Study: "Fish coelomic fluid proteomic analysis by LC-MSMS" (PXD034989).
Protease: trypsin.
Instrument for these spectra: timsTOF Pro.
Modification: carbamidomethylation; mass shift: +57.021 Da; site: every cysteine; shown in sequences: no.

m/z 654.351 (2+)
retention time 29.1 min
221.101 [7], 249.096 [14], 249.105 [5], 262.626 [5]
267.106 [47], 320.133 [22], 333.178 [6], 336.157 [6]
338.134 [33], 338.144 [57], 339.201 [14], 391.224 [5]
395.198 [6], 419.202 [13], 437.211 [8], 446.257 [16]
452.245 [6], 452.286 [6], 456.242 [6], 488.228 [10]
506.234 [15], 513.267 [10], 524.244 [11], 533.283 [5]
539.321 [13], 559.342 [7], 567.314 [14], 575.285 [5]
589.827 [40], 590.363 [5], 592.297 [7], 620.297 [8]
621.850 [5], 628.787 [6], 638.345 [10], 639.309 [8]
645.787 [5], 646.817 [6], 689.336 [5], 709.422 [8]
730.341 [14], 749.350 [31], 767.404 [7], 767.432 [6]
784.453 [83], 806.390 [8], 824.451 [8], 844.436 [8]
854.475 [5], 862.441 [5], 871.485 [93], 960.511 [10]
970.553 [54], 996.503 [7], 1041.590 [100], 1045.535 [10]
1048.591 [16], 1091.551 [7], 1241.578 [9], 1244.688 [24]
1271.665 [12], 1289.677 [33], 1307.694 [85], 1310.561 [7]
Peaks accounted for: 1041.590 y10; 871.485 y8; 1307.694 p; 784.453 y7; 338.144 b3; 970.553 y9; 267.106 b2; 589.827 y11^2; 749.350 b7; 320.133 b3-H2O; 446.257 y4; 506.234 b5-H2O; 249.096 b2-H2O; 567.314 internal PQLLD; 339.201 internal PQL; 419.202 b4-H2O; 524.244 b5; 638.345 internal PQLLDA; 844.436 b8-H2O; 437.211 b4; 559.342 y5; 767.432 y7-NH3; 452.286 internal PQLL; 333.178 y3; 862.441 b8
Leading candidate: EHAVSPQLLDAK
Conf.: high, 99%
Modifications: none | Chemical formula: C57H94N16O19 | Intensity explained: 68% | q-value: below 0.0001 | Precursor neutral mass: 1306.687 Da